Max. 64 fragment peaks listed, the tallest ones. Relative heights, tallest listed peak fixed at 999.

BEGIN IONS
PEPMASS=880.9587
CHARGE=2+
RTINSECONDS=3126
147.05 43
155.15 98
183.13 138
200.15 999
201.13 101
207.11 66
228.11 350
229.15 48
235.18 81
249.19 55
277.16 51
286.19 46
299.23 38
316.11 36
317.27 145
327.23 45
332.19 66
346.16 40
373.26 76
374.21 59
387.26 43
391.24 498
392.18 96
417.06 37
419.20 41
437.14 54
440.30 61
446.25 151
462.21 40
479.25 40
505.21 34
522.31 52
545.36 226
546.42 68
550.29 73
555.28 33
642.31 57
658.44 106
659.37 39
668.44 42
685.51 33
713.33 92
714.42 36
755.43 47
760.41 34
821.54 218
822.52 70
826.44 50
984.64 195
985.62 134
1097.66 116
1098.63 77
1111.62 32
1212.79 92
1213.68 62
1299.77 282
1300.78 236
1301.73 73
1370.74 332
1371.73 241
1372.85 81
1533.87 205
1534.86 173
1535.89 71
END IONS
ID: NLYASDLYYIVEGIK
Estimated confidence: 0.99
Lower-ranked matches: none found
PTMs: none
Calculated monoisotopic mass: 1759.9033 Da
Mass error: -0.2 ppm
Share of listed intensity explained: 73%
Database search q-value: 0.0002
Protein: Baseplate protein J-like domain-containing protein (Ccel_1513, B8I239)
Observed mass: 1759.903 Da
Annotation: [(200.15, "a2"), (391.24, "b3"), (228.11, "b2"), (1370.74, "y12"), (1299.77, "y11"), (1371.73, "y12+i"), (1300.78, "y11+i"), (545.36, "y5"), (821.54, "y7"), (1533.87, "y13"), (984.64, "y8"), (1534.86, "y13+i"), (446.25, "y4"), (317.27, "y3"), (985.62, "y8+i"), (1097.66, "y9"), (658.44, "y6"), (392.18, "b3+i"), (1212.79, "y10"), (1098.63, "y9+i"), (373.26, "b3-H2O"), (822.52, "y7+i"), (546.42, "y5+i"), (1213.68, "y10+i"), (147.05, "y1"), (462.21, "b4"), (659.37, "y6+i"), (299.23, "y3-H2O"), (760.41, "b7-NH3")]

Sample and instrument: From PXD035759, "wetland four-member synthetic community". The sample: organism: Ruminiclostridium cellulolyticum + Desulfovibrio vulgaris + Methanospirillum hungatei + Methanosaeta concilii; strain: H10 + Hildenborough + JF-1 + GP6; material: cells (quad-culture cell pellet); medium: modified VM medium with 10 g/L cellulose. Protease for the digest: trypsin. Setup: LTQ Orbitrap Elite, HCD. Expect fragment mass errors of up to 0.5 m/z.